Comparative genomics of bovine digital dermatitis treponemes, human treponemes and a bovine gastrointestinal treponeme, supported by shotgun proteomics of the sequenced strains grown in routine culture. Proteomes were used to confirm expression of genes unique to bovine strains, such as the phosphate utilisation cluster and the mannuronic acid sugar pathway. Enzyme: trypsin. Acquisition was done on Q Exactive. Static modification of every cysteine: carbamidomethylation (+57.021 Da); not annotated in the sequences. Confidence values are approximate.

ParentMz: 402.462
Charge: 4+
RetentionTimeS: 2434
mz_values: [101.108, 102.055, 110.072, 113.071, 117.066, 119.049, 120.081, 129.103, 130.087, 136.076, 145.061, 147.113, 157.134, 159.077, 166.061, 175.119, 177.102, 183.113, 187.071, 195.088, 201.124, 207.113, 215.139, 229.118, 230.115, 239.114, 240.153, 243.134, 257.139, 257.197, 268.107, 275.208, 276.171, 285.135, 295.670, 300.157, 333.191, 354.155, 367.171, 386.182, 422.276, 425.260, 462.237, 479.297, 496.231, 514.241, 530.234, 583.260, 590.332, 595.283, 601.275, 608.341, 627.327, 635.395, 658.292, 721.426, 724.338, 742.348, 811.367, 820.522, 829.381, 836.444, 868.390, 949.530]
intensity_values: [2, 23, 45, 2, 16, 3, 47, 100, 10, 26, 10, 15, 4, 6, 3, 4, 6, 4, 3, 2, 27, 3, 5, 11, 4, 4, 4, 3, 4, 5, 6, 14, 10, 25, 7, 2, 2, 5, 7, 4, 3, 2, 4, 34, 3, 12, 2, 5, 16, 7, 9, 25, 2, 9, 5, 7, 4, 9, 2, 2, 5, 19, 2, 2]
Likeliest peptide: GSFHTGALDLEGFKK - high
Modified residues: none
Chemical formula: C73H111N19O22
Explained intensity: 80%
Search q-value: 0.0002
Source protein: Thioredoxin (TPE_1980, S6A8U8)
Position in protein: 183-197
Order not shown by the fragments: G1-S2, F3-T5, G6-A7
Matched peaks: K immonium (101.108), E immonium (102.055), H immonium (110.072), a(2) (117.066), F immonium (120.081), y(1)-H2O (129.103), y(1)-NH3 (130.087), b(2) (145.061), y(1) (147.113), int(TG) (159.077), int(EG) (187.071), int(LD-CO) (201.124), int(LE-CO) (215.139), int(LD) (229.118), int(TGA) (230.115), int(HT) (239.114), y(4)++ (240.153), int(LE) (243.134), int(FH-CO) (257.139), y(2)-H2O (257.197), y(2) (275.208), int(FK) (276.171), int(FH) (285.135), y(5)-H2O++ (295.670), int(ALD) (300.157), int(GFK) (333.191), int(HTGA) (367.171), int(FHT) (386.182), y(3) (422.276), int(EGFK) (462.237), y(4) (479.297), b(5) (530.234), y(5)-H2O (590.332), y(5) (608.341), b(7) (658.292), y(6) (721.426), y(7) (836.444), b(9)-H2O (868.390), y(8) (949.530)